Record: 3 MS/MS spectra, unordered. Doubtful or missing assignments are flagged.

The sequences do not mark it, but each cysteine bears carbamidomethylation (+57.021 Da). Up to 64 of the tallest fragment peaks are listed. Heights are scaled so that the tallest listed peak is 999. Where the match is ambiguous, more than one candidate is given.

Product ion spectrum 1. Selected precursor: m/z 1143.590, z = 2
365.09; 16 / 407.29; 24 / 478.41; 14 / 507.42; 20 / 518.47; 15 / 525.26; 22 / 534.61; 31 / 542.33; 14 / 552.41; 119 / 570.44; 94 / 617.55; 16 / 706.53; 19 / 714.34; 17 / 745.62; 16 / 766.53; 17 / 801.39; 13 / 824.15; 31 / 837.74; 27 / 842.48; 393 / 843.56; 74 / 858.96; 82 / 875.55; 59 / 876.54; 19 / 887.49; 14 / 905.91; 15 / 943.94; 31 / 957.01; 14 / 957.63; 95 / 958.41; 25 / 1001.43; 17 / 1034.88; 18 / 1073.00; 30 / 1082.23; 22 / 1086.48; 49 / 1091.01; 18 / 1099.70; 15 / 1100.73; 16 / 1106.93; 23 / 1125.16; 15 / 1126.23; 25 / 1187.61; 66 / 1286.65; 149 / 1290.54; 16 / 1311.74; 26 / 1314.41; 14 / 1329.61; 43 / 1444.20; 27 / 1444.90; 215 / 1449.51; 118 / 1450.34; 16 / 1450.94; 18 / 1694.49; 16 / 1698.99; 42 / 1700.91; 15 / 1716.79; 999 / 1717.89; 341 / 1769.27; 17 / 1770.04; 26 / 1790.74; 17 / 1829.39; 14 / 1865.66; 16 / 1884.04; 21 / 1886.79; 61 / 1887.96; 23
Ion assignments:
| m/z | ion |
|---|---|
| 842.48 | y9 |
| 957.63 | y10 |
| 1086.48 | y11 |
| 1187.61 | y12 |
| 1286.65 | y13 |
| 1449.51 | y14 |
| 1716.79 | y17 |
| 858.96 | y17^2 |
| 1886.79 | y19 |
| 943.94 | y19^2 |
| 570.44 | b7 |
| 837.74 | b10 |
| 1099.70 | b12 |
| 1329.61 | b14 |
| 1444.90 | b15 |
| 1884.04 | b20 |
| 1698.99 | y17-H2O |
| 552.41 | b7-H2O |
| 1311.74 | b14-H2O |
| 843.56 | y9+i |
| 1450.34 | y14+i |
| 1717.89 | y17+i |
| 1887.96 | y19+i |
Ranked matches:
  AAGSIGIPGLYVTEDPGAVDNAAK (confident, 99%)
PTMs: none; Share of listed intensity explained: 79%; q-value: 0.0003; Organism: Rhizobium leguminosarum; Measured neutral mass: 2285.165 Da

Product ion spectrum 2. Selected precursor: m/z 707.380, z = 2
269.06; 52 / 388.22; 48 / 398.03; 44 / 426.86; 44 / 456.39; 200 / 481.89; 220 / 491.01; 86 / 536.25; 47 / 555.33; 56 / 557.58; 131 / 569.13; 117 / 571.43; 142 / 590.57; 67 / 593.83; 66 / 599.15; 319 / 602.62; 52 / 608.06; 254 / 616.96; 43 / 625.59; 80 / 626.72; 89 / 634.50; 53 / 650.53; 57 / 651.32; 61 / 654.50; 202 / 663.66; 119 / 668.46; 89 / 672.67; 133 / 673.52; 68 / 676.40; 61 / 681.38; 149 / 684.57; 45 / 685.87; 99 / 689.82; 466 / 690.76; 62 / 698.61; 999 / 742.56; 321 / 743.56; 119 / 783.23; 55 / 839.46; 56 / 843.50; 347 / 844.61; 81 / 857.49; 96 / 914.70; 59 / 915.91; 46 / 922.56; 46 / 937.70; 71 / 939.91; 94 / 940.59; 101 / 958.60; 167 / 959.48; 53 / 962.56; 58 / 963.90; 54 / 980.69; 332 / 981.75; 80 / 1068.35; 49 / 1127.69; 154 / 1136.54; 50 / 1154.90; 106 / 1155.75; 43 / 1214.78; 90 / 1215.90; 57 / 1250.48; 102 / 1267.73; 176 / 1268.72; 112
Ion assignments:
| m/z | ion |
|---|---|
| 456.39 | y4 |
| 557.58 | y5 |
| 742.56 | y7 |
| 843.50 | y8 |
| 980.69 | y9 |
| 491.01 | y9^2 |
| 1127.69 | y10 |
| 1214.78 | y11 |
| 608.06 | y11^2 |
| 571.43 | b5 |
| 857.49 | b8 |
| 958.60 | b9 |
| 1154.90 | b11 |
| 1267.73 | b12 |
| 668.46 | y6-NH3 |
| 962.56 | y9-H2O |
| 599.15 | y11-H2O^2 |
| 654.50 | b6-H2O |
| 839.46 | b8-H2O |
| 940.59 | b9-H2O |
| 1136.54 | b11-H2O |
| 698.61 | precursor-H2O^2 |
| 743.56 | y7+i |
| 844.61 | y8+i |
| 959.48 | b9+i |
| 981.75 | y9+i |
| 1155.75 | b11+i |
| 1215.90 | y11+i |
| 1268.72 | b12+i |
Ranked matches:
  AQSFHTGQTPVIK (tentative, 50%)
  AQSFHTGQTPVLK (tentative, 50%)
Leucine and isoleucine cannot be told apart here.
Measured neutral mass: 1412.745 Da

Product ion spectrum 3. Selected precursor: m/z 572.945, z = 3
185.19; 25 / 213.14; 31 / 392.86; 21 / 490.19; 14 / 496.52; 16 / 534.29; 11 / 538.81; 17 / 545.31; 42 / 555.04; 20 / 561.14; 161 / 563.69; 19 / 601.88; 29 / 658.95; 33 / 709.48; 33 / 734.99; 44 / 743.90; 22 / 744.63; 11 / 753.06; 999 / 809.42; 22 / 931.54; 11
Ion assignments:
| m/z | ion |
|---|---|
| 545.31 | y9^2 |
| 601.88 | y10^2 |
| 658.95 | y11^2 |
| 709.48 | y12^2 |
| 753.06 | y13^2 |
| 809.42 | y14^2 |
| 213.14 | b2 |
| 743.90 | y13-H2O^2 |
| 185.19 | a2 |
Ranked matches:
  VISTNICGSDQHMVR (confident, 99%)
PTMs: only the fixed ones; Share of listed intensity explained: 78%; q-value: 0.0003; Organism: Rhizobium leguminosarum; Measured neutral mass: 1715.813 Da

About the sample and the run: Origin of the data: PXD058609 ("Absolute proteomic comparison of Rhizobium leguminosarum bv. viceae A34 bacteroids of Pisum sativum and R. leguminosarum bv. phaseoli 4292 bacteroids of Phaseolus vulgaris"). Cleavage enzyme: trypsin. Run on LTQ Orbitrap, fragmented with CID. MS2 resolution: low (0.5 m/z tolerance).